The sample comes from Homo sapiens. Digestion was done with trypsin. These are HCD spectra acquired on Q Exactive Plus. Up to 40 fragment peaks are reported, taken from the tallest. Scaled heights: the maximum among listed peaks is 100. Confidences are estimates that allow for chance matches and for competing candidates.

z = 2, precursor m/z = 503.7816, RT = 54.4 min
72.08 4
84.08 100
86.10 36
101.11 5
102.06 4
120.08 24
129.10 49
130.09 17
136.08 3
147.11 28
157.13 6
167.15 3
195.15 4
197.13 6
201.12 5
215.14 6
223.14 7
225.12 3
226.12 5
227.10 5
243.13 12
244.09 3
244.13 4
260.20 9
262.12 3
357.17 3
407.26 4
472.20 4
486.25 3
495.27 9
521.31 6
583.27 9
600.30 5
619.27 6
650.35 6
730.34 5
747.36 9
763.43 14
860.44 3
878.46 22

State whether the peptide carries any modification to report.
Affirmative: deamidation on Q4.

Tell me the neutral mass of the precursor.
In daltons, 1005.549, from (m/z − 1.00728) × 2.

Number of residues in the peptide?
Residues: 8.

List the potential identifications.
  KDLQ(deam)NFLK (secure)

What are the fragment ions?
y1 147.11 | y2 260.20 | y3 407.26 | y4 521.31 | y5 650.35 | y6 763.43 | y7 878.46 | b2 244.13 | b4 486.25 | b5 600.30 | b6 747.36 | b7 860.44 | y1-H2O 129.10 | y1-NH3 130.09 | b2-H2O 226.12 | b2-NH3 227.10 | b5-NH3 583.27 | b6-NH3 730.34 | a1 101.11 | parent-NH3 2+ 495.27 | int. LQ(deam)-CO 215.14 | int. LQ(deam) 243.13 | int. Q(deam)N 244.09 | int. NF 262.12 | int. LQ(deam)N 357.17 | int. DLQ(deam)N 472.20 | K-NH3 immonium 84.08 | L/I immonium 86.10 | F immonium 120.08